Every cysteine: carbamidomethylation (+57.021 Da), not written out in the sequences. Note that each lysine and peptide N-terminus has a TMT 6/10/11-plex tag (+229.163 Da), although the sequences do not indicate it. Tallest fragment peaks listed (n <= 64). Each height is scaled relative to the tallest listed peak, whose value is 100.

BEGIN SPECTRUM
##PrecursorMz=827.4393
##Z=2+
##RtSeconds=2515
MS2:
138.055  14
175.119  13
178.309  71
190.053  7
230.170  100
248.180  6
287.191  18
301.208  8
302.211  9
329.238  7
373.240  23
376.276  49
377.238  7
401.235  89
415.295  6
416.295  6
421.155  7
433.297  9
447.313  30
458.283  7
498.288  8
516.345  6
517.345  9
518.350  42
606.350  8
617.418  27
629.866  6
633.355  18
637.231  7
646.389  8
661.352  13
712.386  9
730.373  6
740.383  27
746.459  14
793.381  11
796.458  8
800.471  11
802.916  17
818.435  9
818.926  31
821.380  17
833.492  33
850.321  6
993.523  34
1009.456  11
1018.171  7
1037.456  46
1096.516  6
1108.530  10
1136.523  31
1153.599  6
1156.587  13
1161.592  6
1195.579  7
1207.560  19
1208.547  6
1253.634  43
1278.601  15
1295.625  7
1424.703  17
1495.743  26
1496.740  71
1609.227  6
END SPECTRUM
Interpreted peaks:
- 230.170: tag ion
- 287.191: b1+
- 373.240: a2+
- 376.276: y1+
- 401.235: b2+
- 421.155: int. PYC
- 447.313: y2+
- 498.288: b3+
- 518.350: y3+
- 617.418: y4+
- 633.355: a4+
- 637.231: int. PYCSE
- 661.352: b4+
- 746.459: y5+
- 793.381: a5+
- 818.435: precursor-H2O++
- 818.926: precursor-NH3++
- 821.380: b5+
- 833.492: y6+
- 993.523: y7+
- 1009.456: a7+
- 1037.456: b7+
- 1108.530: a8+
- 1136.523: b8+
- 1156.587: y8+
- 1207.560: b9+
- 1253.634: y9+
- 1278.601: b10+
Rank 1: GNPYCSEVAAK [high]
Modifications: only the fixed ones
Monoisotopic mass: 1652.8598 Da
Precursor error: +2.6 ppm
Share of listed intensity explained: 63%
From protein: Mitochondrial inner membrane protease ATP23 (ATP23, Q9SRP6)
Protein positions: 163-173
Species: Arabidopsis thaliana
Precursor neutral mass: 1652.864 Da

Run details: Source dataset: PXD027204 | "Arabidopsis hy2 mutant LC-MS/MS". The sample analysed here came from Arabidopsis thaliana. The study asks how the phytochromobilin synthase gene HY2 takes part in the salt stress response of Arabidopsis. Seedlings of wild type (Col-4) and the hy2 mutant were treated with 200 mM NaCl or water (mock) for 5 h. Proteins were compared by TMT6-labelled quantitative proteomics with peptide pre-fractionation. The sample: strain: Col-4; material: seedlings; genotype: wild type; medium: half-strength Murashige and Skoog, 1% sucrose, agar; fraction: 5. Proteins were proteolysed with trypsin. Mass spectrometer: Orbitrap Fusion Lumos. Fragmentation method: HCD.